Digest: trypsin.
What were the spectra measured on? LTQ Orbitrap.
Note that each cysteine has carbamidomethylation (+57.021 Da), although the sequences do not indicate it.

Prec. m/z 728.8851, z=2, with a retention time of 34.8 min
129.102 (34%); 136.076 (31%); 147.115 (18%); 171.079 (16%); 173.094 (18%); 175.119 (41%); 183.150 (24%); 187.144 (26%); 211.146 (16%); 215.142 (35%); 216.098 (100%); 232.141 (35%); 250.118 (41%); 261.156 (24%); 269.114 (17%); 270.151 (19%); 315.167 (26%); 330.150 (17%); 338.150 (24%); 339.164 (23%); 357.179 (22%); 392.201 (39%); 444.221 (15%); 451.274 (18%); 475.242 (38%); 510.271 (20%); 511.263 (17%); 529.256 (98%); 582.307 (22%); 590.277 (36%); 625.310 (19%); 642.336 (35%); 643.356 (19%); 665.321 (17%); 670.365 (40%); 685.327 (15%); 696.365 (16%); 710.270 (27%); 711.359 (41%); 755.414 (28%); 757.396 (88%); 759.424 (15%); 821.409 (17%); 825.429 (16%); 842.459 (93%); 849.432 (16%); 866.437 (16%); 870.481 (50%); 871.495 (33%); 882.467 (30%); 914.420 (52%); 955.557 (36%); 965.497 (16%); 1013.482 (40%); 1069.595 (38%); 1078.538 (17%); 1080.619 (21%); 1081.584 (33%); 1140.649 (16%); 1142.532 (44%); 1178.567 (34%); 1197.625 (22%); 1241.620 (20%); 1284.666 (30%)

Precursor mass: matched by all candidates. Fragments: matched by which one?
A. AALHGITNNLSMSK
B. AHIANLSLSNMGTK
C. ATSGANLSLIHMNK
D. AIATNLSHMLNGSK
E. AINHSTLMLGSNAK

ATSGANLSLIHMNK, choice C.

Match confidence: 99%
Peak labels: 216.10: int SGA, 529.26: y4, 842.46: y7, 392.20: y3, 1069.60: y9, 955.56: y8, 642.34: y5, 129.10: y1-H2O, 1284.67: y12, 755.41: y6, 315.17: int NLS, 261.16: y2, 1197.63: y11, 625.31: y5-NH3, 147.12: y1, 173.09: b2, 825.43: y7-NH3, 685.33: b8-NH3